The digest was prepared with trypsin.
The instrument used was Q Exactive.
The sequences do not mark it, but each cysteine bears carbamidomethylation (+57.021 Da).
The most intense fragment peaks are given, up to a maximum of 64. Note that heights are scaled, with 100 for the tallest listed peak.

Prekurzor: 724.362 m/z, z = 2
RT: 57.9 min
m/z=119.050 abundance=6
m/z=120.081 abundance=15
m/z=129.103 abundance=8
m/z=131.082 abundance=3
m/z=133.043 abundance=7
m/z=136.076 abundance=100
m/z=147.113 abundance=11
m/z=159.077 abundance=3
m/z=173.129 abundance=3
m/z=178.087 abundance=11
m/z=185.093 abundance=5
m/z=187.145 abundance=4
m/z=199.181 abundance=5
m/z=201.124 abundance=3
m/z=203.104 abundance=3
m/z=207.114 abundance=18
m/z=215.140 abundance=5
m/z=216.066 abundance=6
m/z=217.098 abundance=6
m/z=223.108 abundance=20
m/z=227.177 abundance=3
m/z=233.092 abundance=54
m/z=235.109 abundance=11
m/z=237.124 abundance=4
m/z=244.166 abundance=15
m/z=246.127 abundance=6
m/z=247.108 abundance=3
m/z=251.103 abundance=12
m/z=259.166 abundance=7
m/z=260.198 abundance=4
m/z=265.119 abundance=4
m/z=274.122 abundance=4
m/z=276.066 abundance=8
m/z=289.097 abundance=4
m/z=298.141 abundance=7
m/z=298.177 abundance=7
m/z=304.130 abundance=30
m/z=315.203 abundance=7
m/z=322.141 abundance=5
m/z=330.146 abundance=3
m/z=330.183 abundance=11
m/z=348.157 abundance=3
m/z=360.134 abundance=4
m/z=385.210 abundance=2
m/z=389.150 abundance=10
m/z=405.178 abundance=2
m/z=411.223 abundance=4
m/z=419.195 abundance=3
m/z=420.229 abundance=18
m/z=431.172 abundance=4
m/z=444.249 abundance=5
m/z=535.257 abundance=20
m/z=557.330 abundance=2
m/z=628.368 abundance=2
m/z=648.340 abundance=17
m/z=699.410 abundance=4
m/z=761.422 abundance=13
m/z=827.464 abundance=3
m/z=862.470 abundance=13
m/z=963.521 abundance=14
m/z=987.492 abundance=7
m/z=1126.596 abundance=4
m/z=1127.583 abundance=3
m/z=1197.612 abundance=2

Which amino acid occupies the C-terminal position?
Lysine, written K.

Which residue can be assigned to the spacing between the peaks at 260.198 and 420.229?
The difference is 160.031, which corresponds to cysteine (C) with carbamidomethylation, residue mass 160.031.

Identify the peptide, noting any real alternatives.
YSAYTTLIDCIK [99%]

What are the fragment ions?
136.076 imm Y
233.092 b2-H2O
304.130 b3-H2O
535.257 y4
223.108 a2
207.114 int(AY-CO)
420.229 y3
648.340 y5
963.521 y8
761.422 y6
862.470 y7
251.103 b2
235.109 int(AY)
147.113 y1
389.150 int(IDC)
129.103 y1-H2O
276.066 int(DC)
133.043 imm C(cam)
246.127 int(CI-CO)
215.140 int(TL)
199.181 int(LI-CO)
322.141 b3
185.093 int(TT-H2O)
260.198 y2
265.119 int(YT)
274.122 int(CI)
187.145 int(TL-CO)
1126.596 y9
237.124 int(YT-CO)
203.104 int(TT)
159.077 int(SA)
247.108 int(YT-H2O)
227.177 int(LI)
131.082 int(SA-CO)
1197.612 y10